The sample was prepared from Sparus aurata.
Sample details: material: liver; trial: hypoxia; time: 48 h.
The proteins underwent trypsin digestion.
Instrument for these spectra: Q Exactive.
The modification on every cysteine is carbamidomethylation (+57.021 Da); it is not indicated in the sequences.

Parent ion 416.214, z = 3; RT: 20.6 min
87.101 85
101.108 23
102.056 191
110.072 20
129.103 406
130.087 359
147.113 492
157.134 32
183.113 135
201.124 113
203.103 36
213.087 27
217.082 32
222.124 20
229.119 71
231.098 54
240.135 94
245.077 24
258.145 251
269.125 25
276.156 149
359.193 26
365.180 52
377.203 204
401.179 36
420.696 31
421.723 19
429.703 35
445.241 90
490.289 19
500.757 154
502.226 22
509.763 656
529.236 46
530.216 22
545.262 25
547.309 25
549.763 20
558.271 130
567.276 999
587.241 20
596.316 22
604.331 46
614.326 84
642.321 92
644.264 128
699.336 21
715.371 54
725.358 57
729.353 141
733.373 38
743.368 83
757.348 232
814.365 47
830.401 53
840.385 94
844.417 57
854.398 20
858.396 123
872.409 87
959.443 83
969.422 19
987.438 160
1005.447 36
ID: LDEREGGITEK (confidence 99%)
Chemical formula: C51H87N15O21; Calculated monoisotopic mass: 1245.6201 Da; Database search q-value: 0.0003; Taxon: Sparus aurata; Stretches of unproven order: none
Annotation:
147.113 → y1
276.156 → y2
377.203 → y3
490.289 → y4
547.309 → y5
604.331 → y6
733.373 → y7
445.241 → y8++
509.763 → y9++
567.276 → y10++
229.119 → b2
757.348 → b7
129.103 → y1-H2O
130.087 → y1-NH3
258.145 → y2-H2O
359.193 → y3-H2O
500.757 → y9-H2O++
558.271 → y10-H2O++
201.124 → a2
729.353 → a7
203.103 → int. TE-CO
213.087 → int. TE-H2O
217.082 → int. DE-CO
231.098 → int. TE
245.077 → int. DE
401.179 → int. DER
101.108 → immonium K
102.056 → immonium E